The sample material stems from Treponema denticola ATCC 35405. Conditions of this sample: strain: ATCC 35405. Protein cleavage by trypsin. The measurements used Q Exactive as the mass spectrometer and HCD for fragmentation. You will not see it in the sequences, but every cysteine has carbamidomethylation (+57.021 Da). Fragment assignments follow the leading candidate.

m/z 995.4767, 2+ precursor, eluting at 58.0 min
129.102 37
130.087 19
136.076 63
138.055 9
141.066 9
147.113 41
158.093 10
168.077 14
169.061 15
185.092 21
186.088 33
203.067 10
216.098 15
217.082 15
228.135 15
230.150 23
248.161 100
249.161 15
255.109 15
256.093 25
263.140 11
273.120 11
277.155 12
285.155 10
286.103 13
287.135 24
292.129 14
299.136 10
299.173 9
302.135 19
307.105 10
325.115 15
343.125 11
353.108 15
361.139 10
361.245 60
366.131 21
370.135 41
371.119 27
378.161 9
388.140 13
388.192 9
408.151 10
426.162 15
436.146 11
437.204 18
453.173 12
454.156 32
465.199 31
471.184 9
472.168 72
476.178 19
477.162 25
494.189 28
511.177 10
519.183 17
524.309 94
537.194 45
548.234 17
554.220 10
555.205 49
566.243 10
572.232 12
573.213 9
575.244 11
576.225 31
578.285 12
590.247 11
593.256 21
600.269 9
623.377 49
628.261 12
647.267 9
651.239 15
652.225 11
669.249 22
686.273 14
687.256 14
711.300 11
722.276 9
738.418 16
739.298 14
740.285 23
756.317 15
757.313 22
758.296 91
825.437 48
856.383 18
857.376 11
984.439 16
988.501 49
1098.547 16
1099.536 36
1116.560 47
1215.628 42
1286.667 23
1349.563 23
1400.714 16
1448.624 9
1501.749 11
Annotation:
147.113	y1 +K
248.161	y2 +T
361.245	y3 +L
524.309	y4 +Y
623.377	y5 +V
825.437	y7 +SD
988.501	y8 +Y
1116.560	y9 +Q
1215.628	y10 +V
1286.667	y11 +A
1400.714	y12 +N
1501.749	y13 +T
186.088	b2 +QG
273.120	b3 +S
590.247	b6 +DTT
129.102	y1-H2O
130.087	y1-NH3
230.150	y2-H2O
1098.547	y9-H2O
1099.536	y9-NH3
168.077	b2-H2O
169.061	b2-NH3
255.109	b3-H2O
256.093	b3-NH3
370.135	b4-H2O
371.119	b4-NH3
471.184	b5-H2O
472.168	b5-NH3
572.232	b6-H2O
573.213	b6-NH3
686.273	b7-H2O
687.256	b7-NH3
757.313	b8-H2O
758.296	b8-NH3
856.383	b9-H2O
984.439	b10-H2O
1349.563	b13-H2O
1448.624	b14-H2O
158.093	a2
203.067	int SD
216.098	int TN
217.082	int DT
228.135	int VQ
249.161	int YL-CO
263.140	int VY
277.155	int YL
285.155	int NAV
287.135	int TNA
292.129	int QY
299.173	int AVQ
302.135	int SDV
361.139	int GSDT
366.131	int YSD
465.199	int YSDV
494.189	int QYSD
136.076	Imm-Y
Peptide call: QGSDTTNAVQYSDVYLTK
Chance of being right: 0.99
Chemical formula: C85H132N22O33
Calculated mass: 1988.9327 Da
Mass error: +3.1 ppm
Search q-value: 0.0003
Neutral mass: 1988.939 Da